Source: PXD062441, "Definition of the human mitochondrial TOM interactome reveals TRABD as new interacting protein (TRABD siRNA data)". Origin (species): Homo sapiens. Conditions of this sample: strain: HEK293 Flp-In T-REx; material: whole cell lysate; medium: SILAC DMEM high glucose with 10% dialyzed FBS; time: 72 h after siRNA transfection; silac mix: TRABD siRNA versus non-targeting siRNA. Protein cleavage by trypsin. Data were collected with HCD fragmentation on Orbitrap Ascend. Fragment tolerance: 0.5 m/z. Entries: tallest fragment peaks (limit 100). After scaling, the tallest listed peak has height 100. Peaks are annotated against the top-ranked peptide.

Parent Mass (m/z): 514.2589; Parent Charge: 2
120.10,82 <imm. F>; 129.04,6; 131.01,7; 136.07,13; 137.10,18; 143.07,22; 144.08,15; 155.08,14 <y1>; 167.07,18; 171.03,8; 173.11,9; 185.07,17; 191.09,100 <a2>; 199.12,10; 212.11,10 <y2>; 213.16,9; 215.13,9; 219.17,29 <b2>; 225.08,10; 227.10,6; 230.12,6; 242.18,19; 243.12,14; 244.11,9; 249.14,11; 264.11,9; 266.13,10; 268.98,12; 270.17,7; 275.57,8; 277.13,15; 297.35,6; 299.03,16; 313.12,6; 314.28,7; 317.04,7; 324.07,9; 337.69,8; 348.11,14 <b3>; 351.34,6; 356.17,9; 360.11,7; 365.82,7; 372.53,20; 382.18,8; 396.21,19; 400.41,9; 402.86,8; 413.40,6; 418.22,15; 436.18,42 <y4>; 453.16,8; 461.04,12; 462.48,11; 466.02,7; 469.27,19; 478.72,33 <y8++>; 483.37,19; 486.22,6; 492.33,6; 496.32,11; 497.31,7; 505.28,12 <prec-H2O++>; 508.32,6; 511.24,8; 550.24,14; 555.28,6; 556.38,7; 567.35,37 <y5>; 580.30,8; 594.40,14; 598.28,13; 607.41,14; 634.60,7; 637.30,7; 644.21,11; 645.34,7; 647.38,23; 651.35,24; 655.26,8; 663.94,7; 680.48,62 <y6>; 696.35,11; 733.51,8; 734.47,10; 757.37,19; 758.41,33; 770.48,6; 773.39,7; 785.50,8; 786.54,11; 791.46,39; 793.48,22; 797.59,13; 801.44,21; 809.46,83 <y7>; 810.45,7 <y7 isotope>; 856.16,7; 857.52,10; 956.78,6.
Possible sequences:
* AFELMHSGK(+8) [firm, 99%]
Modifications: a heavy SILAC label on K9 | Formula: C39[13C]6H70N10[15N]2O13S | Mass error: -1.5 ppm | Intensity explained: 34% | Cleavages seen: 7 of 8 | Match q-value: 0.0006 | Protein match: Alcohol dehydrogenase class-3 (ADH5, P11766) | Order taken from the database: H6-S7